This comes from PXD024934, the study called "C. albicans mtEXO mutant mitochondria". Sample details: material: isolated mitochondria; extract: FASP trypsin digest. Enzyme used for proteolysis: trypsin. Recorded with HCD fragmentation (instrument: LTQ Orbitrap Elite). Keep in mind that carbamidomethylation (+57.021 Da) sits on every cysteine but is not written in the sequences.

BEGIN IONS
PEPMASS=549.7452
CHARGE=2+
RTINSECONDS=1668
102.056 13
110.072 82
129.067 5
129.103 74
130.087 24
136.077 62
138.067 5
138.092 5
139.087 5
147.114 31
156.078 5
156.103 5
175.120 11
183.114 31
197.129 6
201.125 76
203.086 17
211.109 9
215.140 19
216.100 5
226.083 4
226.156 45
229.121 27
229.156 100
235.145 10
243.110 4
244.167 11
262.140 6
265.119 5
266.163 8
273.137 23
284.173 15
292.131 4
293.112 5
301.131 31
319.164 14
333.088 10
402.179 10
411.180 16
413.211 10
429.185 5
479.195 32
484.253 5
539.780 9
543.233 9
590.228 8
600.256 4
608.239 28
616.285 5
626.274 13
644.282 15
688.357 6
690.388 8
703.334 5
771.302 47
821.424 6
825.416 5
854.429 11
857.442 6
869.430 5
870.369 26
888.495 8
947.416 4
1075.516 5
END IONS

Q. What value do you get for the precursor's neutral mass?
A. 1097.476 Da, calculated as (m/z − 1.00728) × 2.

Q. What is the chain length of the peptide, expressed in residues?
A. Its length is 9 residues.

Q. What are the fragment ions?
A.
m/z 147.114: y1 +K
m/z 262.140: y2 +D
m/z 319.164: y3 +G
m/z 479.195: y4 +C
m/z 608.239: y5 +E
m/z 771.302: y6 +Y
m/z 870.369: y7 +V
m/z 229.121: b2 +EV
m/z 129.103: y1-H2O
m/z 130.087: y1-NH3
m/z 590.228: y5-H2O
m/z 211.109: b2-H2O
m/z 102.056: a1
m/z 201.125: a2
m/z 333.088: int CGD
m/z 136.077: imm(Y)

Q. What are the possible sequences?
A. EVVYECGDK 0.99

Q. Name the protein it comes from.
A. Ssz1p (SSZ1, Q5A678), residues 484 to 492.